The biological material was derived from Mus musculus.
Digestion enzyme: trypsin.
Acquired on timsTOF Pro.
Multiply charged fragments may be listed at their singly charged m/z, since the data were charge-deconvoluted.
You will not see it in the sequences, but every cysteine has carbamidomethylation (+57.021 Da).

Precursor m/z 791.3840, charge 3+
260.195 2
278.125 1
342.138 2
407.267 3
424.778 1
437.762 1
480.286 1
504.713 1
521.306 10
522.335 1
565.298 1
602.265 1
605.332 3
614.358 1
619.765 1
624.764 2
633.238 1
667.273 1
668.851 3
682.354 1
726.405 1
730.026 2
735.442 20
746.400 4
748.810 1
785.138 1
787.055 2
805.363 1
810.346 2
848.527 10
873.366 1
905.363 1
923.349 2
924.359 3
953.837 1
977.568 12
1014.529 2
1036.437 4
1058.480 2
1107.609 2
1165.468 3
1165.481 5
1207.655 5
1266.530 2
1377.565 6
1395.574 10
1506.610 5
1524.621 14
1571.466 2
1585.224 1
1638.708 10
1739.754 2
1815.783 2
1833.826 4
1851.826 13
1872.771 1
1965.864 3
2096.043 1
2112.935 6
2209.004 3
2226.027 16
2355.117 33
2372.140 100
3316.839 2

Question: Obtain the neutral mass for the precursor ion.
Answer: 2371.130 Da, calculated as (m/z − 1.00728) × 3.

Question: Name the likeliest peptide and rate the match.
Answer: YDTDHSGFIETEELK(hib)NFLK
Confidence: 90%
Runners-up: nothing close

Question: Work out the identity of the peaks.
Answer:
2372.140 precursor
735.442 y5
2226.027 b18
1524.621 b13
1851.826 b15
977.568 y7
1395.574 b12
521.306 y4
848.527 y6
2112.935 b17
1377.565 b12-18
1207.655 y9
1165.481 b10
1506.610 b13-18
1833.826 b15-18
1036.437 b9
668.851 y10^2+
1965.864 b16
407.267 y3
2209.004 b18-17
624.764 b11-18^2+
1266.530 b11
260.195 y2
810.346 b14-18^2+
923.349 b8
480.286 y7-18^2+

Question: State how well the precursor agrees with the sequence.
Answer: The computed m/z is 791.3813; the error is therefore +3.5 ppm.

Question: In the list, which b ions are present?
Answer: b8, b9, b10, b11, b12, b13, b15, b16, b17 and b18.